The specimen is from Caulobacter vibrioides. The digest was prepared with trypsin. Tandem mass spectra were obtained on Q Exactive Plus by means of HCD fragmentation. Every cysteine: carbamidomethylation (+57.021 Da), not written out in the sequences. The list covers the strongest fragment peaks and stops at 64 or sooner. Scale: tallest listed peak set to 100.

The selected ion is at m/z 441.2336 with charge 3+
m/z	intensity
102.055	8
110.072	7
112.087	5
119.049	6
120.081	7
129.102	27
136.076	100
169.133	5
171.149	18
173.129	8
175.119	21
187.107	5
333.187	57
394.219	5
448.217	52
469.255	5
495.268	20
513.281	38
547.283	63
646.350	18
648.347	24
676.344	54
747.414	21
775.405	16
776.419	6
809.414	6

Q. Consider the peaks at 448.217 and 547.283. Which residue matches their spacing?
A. Delta = 99.066; match: valine (V) (residue mass 99.068).

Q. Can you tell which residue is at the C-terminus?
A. The residue is arginine (R).

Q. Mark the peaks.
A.
* 175.12 = y1 +R
* 333.19 = y3 +AS
* 448.22 = y4 +D
* 547.28 = y5 +V
* 646.35 = y6 +V
* 809.41 = y7 +Y
* 513.28 = b5
* 676.34 = b6 +Y
* 775.41 = b7 +V
* 394.22 = b4-H2O
* 495.27 = b5-H2O
* 648.35 = a6
* 747.41 = a7
* 112.09 = imm. R-NH3
* 136.08 = imm. Y

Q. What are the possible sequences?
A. RGPTTYVVDASR
Confidence in the match: almost certain

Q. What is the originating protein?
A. Methionine synthase (CCNA_02221, A0A0H3CA50), residues 510 to 521.

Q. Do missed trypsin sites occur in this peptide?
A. The chain stayed uncut after R1, which makes 1.